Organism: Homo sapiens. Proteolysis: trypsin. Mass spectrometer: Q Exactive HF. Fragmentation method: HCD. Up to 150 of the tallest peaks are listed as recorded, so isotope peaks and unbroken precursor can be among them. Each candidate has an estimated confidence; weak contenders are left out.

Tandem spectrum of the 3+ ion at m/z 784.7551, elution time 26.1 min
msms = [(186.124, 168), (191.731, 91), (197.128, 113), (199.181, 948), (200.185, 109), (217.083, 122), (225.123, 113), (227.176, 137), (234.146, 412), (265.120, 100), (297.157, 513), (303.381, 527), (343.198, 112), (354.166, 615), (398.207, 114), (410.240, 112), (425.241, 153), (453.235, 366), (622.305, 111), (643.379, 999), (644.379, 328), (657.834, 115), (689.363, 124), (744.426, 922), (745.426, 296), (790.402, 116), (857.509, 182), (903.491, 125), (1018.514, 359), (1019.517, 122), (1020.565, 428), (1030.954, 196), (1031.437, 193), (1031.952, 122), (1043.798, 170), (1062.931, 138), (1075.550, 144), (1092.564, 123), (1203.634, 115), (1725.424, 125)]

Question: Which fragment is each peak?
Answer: 234.146 (y2+ +SK) | 643.379 (y6+) | 744.426 (y7+ +T) | 857.509 (y8+ +I) | 1020.565 (y9+ +Y) | 225.123 (b2+ +[Gln->pyro-Glu]-QL) | 354.166 (b3+ +E) | 453.235 (b4+ +V) | 689.363 (b6+ +VH) | 790.402 (b7+ +T) | 903.491 (b8+ +L) | 1018.514 (b9+ +D) | 1075.550 (b10+ +G) | 1203.634 (b11+ +K) | 657.834 (b12-H2O++) | 197.128 (a2+) | 425.241 (a4+) | 186.124 (internal GK) | 297.157 (internal PAQ) | 410.240 (internal PAQI) | 644.379 (y6+ M+1) | 745.426 (y7+ M+1) | 1019.517 (b9+ M+1)

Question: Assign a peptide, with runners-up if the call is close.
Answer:
1. [Gln->pyro-Glu]-QLEVVHTLDGKEYITPAQISK | 99%

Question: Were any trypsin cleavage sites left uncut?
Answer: 1, located after K11.

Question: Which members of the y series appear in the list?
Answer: y2, y6, y7, y8 and y9.

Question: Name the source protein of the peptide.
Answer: E3 UFM1-protein ligase 1 (UFL1, O94874), residues 44 to 64.

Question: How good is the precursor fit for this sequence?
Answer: The error is +2.6 ppm relative to the theoretical m/z of 784.7530.